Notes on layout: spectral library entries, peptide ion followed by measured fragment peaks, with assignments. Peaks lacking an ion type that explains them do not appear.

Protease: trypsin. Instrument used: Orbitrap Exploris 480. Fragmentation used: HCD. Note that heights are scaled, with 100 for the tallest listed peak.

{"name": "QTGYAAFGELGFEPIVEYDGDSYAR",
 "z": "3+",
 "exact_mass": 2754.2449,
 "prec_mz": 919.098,
 "mz": [102.056, 120.081, 136.077, 177.104, 183.150, 205.099, 211.145, 229.119, 310.214, 334.142, 392.197, 439.257, 496.251, 504.213, 575.251, 611.284, 668.300, 692.828, 693.331, 739.340, 783.320, 908.387, 925.413, 946.387, 1038.516, 1075.445, 1078.500, 1095.519, 1174.515, 1287.599, 1353.602, 1371.629, 1384.645],
 "intensity": [24, 100, 16, 18, 73, 15, 56, 11, 12, 11, 13, 22, 33, 16, 34, 17, 75, 38, 41, 13, 49, 19, 37, 89, 19, 89, 16, 30, 86, 15, 13, 25, 93],
 "ion": ["imm(E)", "imm(F)", "imm(Y)", "FG-CO internal", "PI-CO internal", "FG internal", "PI internal", "VE internal", "PIV internal", "FGE internal", "y3-NH3", "EPIV internal", "y4", "b5-NH3", "b6-NH3", "y5", "y6", "y12²⁺", "y12²⁺ isotope", "b7", "y7", "b9-NH3", "b9", "y8", "b10", "y9", "b11-NH3", "b11", "y10", "y11", "b13-H2O", "b13", "y12"]}
ID confidence: 0.99